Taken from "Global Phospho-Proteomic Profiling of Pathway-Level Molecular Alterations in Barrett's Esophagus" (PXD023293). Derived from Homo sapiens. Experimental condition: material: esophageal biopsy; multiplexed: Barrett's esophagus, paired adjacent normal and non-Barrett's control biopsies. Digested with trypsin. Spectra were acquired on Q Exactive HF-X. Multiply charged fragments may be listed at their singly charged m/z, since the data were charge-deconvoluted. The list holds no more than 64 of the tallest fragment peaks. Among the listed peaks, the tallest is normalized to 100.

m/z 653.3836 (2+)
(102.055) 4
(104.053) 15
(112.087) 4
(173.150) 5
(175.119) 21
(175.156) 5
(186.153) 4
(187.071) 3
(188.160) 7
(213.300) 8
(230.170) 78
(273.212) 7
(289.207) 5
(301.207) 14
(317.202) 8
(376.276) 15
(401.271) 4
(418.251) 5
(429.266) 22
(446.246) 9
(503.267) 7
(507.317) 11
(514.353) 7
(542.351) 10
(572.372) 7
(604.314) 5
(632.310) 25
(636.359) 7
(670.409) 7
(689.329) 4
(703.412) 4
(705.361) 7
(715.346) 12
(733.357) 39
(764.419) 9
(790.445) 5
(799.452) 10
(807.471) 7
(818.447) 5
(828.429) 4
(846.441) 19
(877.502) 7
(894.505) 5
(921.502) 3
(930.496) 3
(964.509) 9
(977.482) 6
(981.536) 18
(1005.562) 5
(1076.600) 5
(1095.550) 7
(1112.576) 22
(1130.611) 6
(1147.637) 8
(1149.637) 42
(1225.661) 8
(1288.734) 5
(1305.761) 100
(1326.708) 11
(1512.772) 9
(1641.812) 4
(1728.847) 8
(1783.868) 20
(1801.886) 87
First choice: (tmt)-AQIQEMK(tmt)
Certainty: 0.75
Lower-ranked matches: (tmt)-AQLQEMK(tmt) (prob. 0.20)
Mass alone cannot separate the I and L versions.
Observed mass: 1304.753 Da
Explained peaks under the best match:
  102.055 E immonium
  104.053 M immonium
  230.170 intact tag
  273.212 a1
  301.207 b1
  376.276 y1
  401.271 a2
  429.266 b2
  507.317 y2
  514.353 a3
  542.351 b3
  636.359 y3
  670.409 b4
  764.419 y4
  799.452 b5
  877.502 y5
  930.496 b6
  1005.562 y6
  1305.761 precursor